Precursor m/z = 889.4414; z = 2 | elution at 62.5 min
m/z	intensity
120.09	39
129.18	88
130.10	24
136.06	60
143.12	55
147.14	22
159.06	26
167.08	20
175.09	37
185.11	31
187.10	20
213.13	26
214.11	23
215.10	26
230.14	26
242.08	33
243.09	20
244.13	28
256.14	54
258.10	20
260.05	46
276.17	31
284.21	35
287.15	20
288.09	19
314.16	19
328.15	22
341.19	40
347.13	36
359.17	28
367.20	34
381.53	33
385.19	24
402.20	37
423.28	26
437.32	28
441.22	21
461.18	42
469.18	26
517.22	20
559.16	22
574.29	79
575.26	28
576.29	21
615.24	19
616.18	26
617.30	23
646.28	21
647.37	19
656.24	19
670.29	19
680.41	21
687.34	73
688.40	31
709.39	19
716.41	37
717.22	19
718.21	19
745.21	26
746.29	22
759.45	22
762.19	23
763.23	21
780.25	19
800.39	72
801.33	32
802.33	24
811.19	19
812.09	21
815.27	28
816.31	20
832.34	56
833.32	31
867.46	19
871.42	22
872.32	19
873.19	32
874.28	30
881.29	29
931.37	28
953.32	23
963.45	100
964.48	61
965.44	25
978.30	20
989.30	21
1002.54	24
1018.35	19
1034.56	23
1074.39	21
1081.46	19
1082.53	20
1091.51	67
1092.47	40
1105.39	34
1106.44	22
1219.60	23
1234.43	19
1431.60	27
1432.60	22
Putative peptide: SD(+57.02)SPDQQYLILNTAR
Reliability: weak
Also possible: (+57.02)-SDSPDQQYLILNTAR - very weak
The site of the modification is ambiguous.
Peak assignments (best match): 136.06 (imm. Y); 175.09 (y1); 242.08 (b2-H2O); 260.05 (b2); 347.13 (y3); 461.18 (y4); 559.16 (b5); 574.29 (y5); 575.26 (y5 M+1); 670.29 (y6-NH3 or b6-NH3); 687.34 (y6); 688.40 (y6 M+1); 716.41 (y12 2+); 800.39 (y7); 801.33 (y7 M+1); 815.27 (b7); 963.45 (y8); 964.48 (y8 M+1); 978.30 (b8); 1074.39 (b9-NH3); 1091.51 (y9); 1092.47 (y9 M+1); 1219.60 (y10); 1431.60 (b12); 1432.60 (b12 M+1)

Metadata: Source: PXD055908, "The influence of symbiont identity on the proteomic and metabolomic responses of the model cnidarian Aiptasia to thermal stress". In terms of species, the sample is from Exaiptasia diaphana. Conditions of this sample: material: host tissue fraction (symbionts removed). The enzyme used for digestion was trypsin. Run on Orbitrap Fusion Lumos, fragmented with HCD. Expect fragment mass errors of up to 0.5 m/z.